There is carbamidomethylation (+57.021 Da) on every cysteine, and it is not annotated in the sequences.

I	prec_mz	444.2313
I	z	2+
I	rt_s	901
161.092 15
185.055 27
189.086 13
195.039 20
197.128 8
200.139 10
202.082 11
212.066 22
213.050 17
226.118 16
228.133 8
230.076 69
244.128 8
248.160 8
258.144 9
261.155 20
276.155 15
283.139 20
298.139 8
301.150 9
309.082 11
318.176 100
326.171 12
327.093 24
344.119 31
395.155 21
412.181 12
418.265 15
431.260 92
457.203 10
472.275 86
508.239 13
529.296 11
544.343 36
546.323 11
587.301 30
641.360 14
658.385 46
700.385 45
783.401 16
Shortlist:
1. DNNLLGNK - 0.99
Modifications: none
Precursor error: -3.1 ppm
Intensity explained: 54%
Backbone bonds with an ion: 5 of 7
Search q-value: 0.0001
From protein: Iron transporter FTH1 (FTH1, P38310)
Taxon: Saccharomyces cerevisiae
Residues the ladder does not order: D1-N2, N7-K8
Annotated peaks:
internal NL-CO	200.14
a2	202.08
b2-H2O	212.07
b2-NH3	213.05
internal NL	228.13
b2	230.08
y2-NH3	244.13
y2	261.16
y3-NH3	301.15
y3	318.18
b3-NH3	327.09
b3	344.12
y4	431.26
b4	457.20
y5	544.34
y6-NH3	641.36
y6	658.39

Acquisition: Organism: Saccharomyces cerevisiae. The study asks which proteins, especially retromer cargoes, accumulate in the vacuole when the retromer subunit Vps35 is missing. Vacuoles were isolated from wild-type and vps35 deletion budding yeast grown to stationary phase and compared by label-free proteomics. Experimental condition: strain: BY4741; material: isolated vacuoles; genotype: vps35 deletion; time: stationary phase. Protease: trypsin. The peptide ions were fragmented by HCD; the mass spectrometer was Orbitrap Eclipse.